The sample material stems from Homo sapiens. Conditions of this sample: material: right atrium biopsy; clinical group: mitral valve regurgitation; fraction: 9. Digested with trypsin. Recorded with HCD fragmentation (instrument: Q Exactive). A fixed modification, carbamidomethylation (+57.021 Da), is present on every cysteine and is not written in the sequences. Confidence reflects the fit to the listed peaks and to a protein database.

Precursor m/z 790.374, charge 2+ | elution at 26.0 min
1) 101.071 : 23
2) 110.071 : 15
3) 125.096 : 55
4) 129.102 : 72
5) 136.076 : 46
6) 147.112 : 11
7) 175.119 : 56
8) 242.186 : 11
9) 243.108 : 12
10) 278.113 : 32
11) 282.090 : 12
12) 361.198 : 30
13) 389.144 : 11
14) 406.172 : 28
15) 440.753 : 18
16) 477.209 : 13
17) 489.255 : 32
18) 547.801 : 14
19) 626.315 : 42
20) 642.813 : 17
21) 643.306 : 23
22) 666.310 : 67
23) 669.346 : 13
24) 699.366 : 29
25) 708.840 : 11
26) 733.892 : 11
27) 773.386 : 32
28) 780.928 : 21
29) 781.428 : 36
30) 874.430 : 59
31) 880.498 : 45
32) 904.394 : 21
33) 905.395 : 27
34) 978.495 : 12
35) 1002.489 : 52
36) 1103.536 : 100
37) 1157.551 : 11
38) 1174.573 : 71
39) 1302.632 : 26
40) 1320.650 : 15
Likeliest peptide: YNQATQTFHQWR
Chance of being right: 99%
Molecular formula: C71H98N22O20; Matched intensity: 60%; Bonds covered: 11 of 11; Protein: Protein enabled homolog (ENAH, Q8N8S7); Location: 70-81; Neutral mass: 1578.733 Da; Stretches of unproven order: none
Peak annotations:
1103.536 y8
1174.573 y9
874.430 y6
175.119 y1
1002.489 y7
136.076 imm(Y)
626.315 y4
773.386 y5
278.113 b2
489.255 y3
361.198 y2
406.172 b3
1302.632 y10
101.071 imm(Q)
643.306 y10-NH3++
642.813 y10-H2O++
110.071 imm(H)
477.209 b4
243.108 internal-NQ
708.840 y11++
1157.551 y9-NH3
389.144 b3-NH3